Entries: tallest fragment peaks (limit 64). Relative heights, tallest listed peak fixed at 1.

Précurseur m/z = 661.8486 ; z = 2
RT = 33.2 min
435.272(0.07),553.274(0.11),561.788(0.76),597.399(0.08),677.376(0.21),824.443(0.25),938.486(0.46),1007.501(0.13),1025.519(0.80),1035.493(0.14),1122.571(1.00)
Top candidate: SLPSNFNQFIR, almost certain
Molecular formula: C60H91N17O17; Calculated monoisotopic mass: 1321.6779 Da; Explained intensity: 98%; Bond coverage: 7 of 10; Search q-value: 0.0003; Precursor neutral mass: 1321.683 Da; Order taken from the database: S1-L2, N7-Q8, I10-R11
Assigned peaks: 435.272 -> y3, 677.376 -> y5, 824.443 -> y6, 938.486 -> y7, 1025.519 -> y8, 1122.571 -> y9, 561.788 -> y9(2+), 1035.493 -> b9, 1007.501 -> y8-H2O, 553.274 -> y9-NH3(2+)

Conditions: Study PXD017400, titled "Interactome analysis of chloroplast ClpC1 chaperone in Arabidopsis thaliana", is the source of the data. Species of origin: Arabidopsis thaliana. Sample details: material: rosette leaf, StrepTactin affinity eluate. enzyme=trypsin. The measurements were made on Q Exactive.